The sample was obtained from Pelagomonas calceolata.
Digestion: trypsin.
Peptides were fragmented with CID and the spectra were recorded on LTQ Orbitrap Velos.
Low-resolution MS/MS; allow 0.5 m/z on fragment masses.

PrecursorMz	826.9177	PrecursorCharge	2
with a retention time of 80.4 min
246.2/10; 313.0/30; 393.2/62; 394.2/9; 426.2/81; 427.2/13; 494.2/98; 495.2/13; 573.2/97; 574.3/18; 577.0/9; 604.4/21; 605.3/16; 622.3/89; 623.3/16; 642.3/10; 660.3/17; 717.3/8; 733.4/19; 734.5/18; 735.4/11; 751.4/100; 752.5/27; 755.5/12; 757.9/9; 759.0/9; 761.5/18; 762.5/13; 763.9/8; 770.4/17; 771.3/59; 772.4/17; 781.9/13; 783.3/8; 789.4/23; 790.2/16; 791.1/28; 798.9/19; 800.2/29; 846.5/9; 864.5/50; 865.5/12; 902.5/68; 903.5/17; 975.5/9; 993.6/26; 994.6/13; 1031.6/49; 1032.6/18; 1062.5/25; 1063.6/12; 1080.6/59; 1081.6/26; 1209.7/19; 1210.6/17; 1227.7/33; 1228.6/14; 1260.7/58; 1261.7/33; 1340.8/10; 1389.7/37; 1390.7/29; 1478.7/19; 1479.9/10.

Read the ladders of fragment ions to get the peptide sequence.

The neutral mass is 1651.821 Da for the 2+ precursor at m/z 826.9177.

Reading from the C-terminal end, the y series starts at water plus a proton (19.018):
y2 246.2: +227.2 = possibly A + R, or L/I + N, or Q + V
y3 393.2: +147.0 = F
y4 494.2: +101.0 = T
y5 622.3: +128.1 = Q
y6 751.4: +129.1 = E
y7 864.5: +113.1 = L/I
y8 993.6: +129.1 = E
y9 1080.6: +87.0 = S
y10 1227.7: +147.1 = F
y11 1340.8: +113.1 = L/I
Subtract the last y ion from the whole peptide (MH+): 312.0 = maybe R + R

b ladder from the N-terminus, baseline proton = 1.007:
b(n) 313.0: +312.0 = maybe R + R
b(n) 426.2: +113.2 = L/I
b(n) 573.2: +147.0 = F
b(n) 660.3: +87.1 = S
b(n) 789.4: +129.1 = E
b(n) 902.5: +113.1 = L/I
b(n) 1031.6: +129.1 = E
b(n) 1260.7: +229.1 = possibly D + N, or Q + T
b(n) 1478.7: +218.0 = possibly A + F, or A + M(+15.99), or M + S
Last b -> MH+ - H2O (whole peptide): 156.1 = R

b 1478.7 plus y 246.2 differs from the neutral mass plus two protons by 71.1 = A

What the steps support is [312.0]LFSELEQTFAR; they leave the rest open. Read L as L or I.

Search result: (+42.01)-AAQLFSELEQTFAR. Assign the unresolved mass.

312.0 = (+42.01)-AAQ (calculated 312.143)
The whole peptide comes to 1651.821 Da, against 1651.821 measured.

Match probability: 0.99
Peak identities: y2 = 246.2; b3 = 313.0; y3 = 393.2; y3+i = 394.2; b4 = 426.2; b4+i = 427.2; y4 = 494.2; y4+i = 495.2; b5 = 573.2; b5+i = 574.3; y5-H2O = 604.4; y5 = 622.3; y5+i = 623.3; b6-H2O = 642.3; b6 = 660.3; y6-H2O = 733.4; y6 = 751.4; y6+i = 752.5; y13^2 = 770.4; b7-H2O = 771.3; b7 = 789.4; y7-H2O = 846.5; y7 = 864.5; y7+i = 865.5; b8 = 902.5; b8+i = 903.5; y8-H2O = 975.5; y8 = 993.6; y8+i = 994.6; b9 = 1031.6; b9+i = 1032.6; y9-H2O = 1062.5; y9 = 1080.6; y9+i = 1081.6; y10 = 1227.7; y10+i = 1228.6; b11 = 1260.7; b11+i = 1261.7; y11 = 1340.8; b12-H2O = 1389.7; b13 = 1478.7; b13+i = 1479.9